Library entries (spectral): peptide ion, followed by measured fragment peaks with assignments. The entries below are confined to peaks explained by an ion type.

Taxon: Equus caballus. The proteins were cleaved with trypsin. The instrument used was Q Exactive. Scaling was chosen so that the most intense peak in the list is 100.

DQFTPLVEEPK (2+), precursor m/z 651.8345
[102.06] 8 (imm(E))
[120.08] 59 (imm(F))
[129.10] 29 (y1-H2O)
[130.09] 11 (y1-NH3)
[147.11] 13 (y1)
[183.15] 18 (internal-PL-CO)
[211.14] 28 (internal-PL)
[226.08] 15 (b2-H2O)
[226.16] 10 (y2-H2O)
[227.07] 31 (b2-NH3)
[229.12] 7 (internal-VE)
[244.09] 100 (b2)
[244.17] 59 (y2)
[249.12] 9 (internal-FT)
[310.21] 16 (internal-PLV)
[355.20] 17 (y3-H2O)
[391.16] 8 (b3)
[439.26] 14 (internal-PLVE)
[502.25] 11 (y4)
[568.30] 18 (internal-PLVEE)
[601.32] 10 (y5)
[811.46] 39 (y7)
[912.51] 9 (y8)
[1059.58] 7 (y9)
Reliability: 99%